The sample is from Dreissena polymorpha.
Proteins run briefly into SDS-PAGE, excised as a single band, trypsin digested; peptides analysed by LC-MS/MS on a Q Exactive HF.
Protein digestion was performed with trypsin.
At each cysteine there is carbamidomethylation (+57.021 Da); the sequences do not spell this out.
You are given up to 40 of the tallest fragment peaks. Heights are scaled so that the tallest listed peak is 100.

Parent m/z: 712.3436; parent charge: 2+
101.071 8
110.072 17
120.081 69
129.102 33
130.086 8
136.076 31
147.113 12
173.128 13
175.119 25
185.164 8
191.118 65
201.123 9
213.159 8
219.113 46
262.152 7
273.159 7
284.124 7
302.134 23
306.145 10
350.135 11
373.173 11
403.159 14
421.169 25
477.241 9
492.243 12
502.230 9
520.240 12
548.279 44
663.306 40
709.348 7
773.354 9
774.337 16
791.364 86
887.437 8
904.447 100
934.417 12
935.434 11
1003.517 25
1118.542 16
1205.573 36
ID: AFSDVIQDANTSR (very high, 99%)
Elemental formula: C59H94N18O23 | Theoretical neutral mass: 1422.6739 Da | Bonds covered: 10 of 12 | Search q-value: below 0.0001 | Precursor neutral mass: 1422.673 Da
Peak assignments: 101.071 is imm(Q), 120.081 is imm(F), 175.119 is y1, 185.164 is internal-VI-CO, 191.118 is a2, 213.159 is internal-VI, 219.113 is b2, 262.152 is y2, 284.124 is internal-SDV-H2O, 302.134 is internal-SDV, 306.145 is b3, 350.135 is internal-FSD, 403.159 is b4-H2O, 421.169 is b4, 477.241 is y4, 492.243 is a5, 502.230 is b5-H2O, 520.240 is b5, 548.279 is y5, 663.306 is y6, 773.354 is y7-H2O, 774.337 is y7-NH3, 791.364 is y7, 904.447 is y8, 1003.517 is y9, 1118.542 is y10, 1205.573 is y11